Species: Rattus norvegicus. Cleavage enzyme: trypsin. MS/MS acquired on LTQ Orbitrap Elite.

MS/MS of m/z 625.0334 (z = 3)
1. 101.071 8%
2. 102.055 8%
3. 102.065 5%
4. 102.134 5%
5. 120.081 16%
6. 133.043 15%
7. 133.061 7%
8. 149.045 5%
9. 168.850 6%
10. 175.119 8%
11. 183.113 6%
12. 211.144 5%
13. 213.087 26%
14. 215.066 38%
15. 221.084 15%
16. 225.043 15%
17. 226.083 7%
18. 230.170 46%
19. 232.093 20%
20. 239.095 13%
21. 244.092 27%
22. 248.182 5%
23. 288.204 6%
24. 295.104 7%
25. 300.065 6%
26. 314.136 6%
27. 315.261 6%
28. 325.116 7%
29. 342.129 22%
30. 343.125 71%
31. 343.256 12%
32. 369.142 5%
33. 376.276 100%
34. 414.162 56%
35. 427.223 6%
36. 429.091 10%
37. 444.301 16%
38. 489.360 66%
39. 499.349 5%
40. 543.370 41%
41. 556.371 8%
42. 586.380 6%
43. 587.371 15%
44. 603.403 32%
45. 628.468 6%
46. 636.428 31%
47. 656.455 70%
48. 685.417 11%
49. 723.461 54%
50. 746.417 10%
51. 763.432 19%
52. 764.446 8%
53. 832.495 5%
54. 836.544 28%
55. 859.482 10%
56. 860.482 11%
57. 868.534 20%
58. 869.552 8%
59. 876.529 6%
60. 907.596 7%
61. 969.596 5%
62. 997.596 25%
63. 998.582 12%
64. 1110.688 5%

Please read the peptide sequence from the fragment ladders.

The precursor is at m/z 625.0334, its charge is 3+, and its neutral mass is 1872.078 Da.

y fragments, read from the C-terminus, starting with one water and one proton (19.018):
y1 376.276: +357.258 = K(+229.16)
y2 489.360: +113.084 = L/I
y3 603.403: +114.043 = N
y4 763.432: +160.029 = C(+57.02)
From the last y ion to the whole peptide (MH+): 1109.65 = unidentified residues

b series read N-terminus first; origin at a proton (1.007):
b1 343.256: +342.249 = L/I with the terminal +229.16
b2 444.301: +101.045 = T
b3 543.370: +99.069 = V
b4 656.455: +113.085 = L/I
b6 868.534: +212.079 = a gap, perhaps D + P

Given the precursor mass, the b ion at 868.534 and the y ion at 763.432 break bonds that are 242.13 apart: a gap, perhaps E + L/I

What the steps support is [+229.1629]-LTVL(212.079 Da)(242.13 Da)C[+57.0215]NLK[+229.1629]; they leave the rest open. I and L are not distinguished.

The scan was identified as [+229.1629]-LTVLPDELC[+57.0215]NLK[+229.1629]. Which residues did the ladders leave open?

The gap of 212.079 is PD, calculated 212.080.
The gap of 242.13 is EL, calculated 242.127.
Peptide mass: 1872.080 Da (calculated).

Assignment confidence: 0.99
Fragment assignments: 376.28 (y1), 489.36 (y2), 603.40 (y3), 763.43 (y4), 343.26 (b1), 444.30 (b2), 543.37 (b3), 656.46 (b4), 868.53 (b6), 586.38 (y3-17), 315.26 (a1), 342.13 (int PDE), 102.06 (imm(E)), 133.04 (imm(C(cam))), 230.17 (whole tag)